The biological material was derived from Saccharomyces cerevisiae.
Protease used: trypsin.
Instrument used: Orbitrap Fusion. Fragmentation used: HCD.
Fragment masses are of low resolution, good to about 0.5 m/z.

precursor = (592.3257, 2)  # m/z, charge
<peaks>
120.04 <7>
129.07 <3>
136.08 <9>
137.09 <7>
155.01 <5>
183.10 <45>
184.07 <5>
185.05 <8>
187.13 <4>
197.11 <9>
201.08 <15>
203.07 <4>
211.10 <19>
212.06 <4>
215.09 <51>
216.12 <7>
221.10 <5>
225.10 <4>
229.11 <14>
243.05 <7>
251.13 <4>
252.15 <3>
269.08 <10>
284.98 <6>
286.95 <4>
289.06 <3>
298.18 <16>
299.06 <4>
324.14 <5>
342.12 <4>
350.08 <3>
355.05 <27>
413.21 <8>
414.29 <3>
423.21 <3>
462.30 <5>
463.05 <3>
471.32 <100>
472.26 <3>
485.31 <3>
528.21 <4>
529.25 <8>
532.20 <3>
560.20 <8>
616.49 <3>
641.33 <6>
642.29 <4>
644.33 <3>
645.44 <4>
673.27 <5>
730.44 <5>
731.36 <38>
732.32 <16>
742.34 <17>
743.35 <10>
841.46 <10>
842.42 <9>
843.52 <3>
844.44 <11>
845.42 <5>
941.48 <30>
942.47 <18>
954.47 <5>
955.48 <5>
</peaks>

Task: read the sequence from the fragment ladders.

Precursor m/z = 592.3257, charge = 2+, neutral mass = 1182.637 Da.

y ladder as read from the C-terminus, with water plus a proton (19.018) as the base:
y? 155.01: +135.99 = a gap (residues unknown)
y? 269.08: +114.07 = N
y? 529.25: +260.17 = a gap (could be E + M, or F + L/I, or L/I + M(+15.99), or P + Y, in either order)
y? 644.33: +115.08 = D
y? 731.36: +87.03 = S
y? 844.44: +113.08 = L/I
y? 941.48: +97.04 = P
Step from the last y ion to MH+: 242.16 = a gap (could be E + L/I, or K/Q + N, in either order)

Combined: (242.16 Da)PLSD(260.17 Da)N(135.99 Da). These steps give only the mass of each gap. I and L are not distinguished.

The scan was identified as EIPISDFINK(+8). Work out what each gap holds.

242.16: EI, 242.127 by calculation
260.17: FI, 260.152 by calculation
135.99: K(+8), 136.109 by calculation
Its calculated mass is 1182.638 Da, and the precursor gives 1182.637.

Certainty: 99%
Fragment annotation: 120.04 = Imm-F, 155.01 = y1, 215.09 = a2, 225.10 = b2-H2O, 243.05 = b2, 251.13 = y2-H2O, 269.08 = y2, 471.32 = y8 2+, 529.25 = y4, 644.33 = y5, 731.36 = y6, 732.32 = y6 iso1, 844.44 = y7, 845.42 = y7 iso1, 941.48 = y8, 942.47 = y8 iso1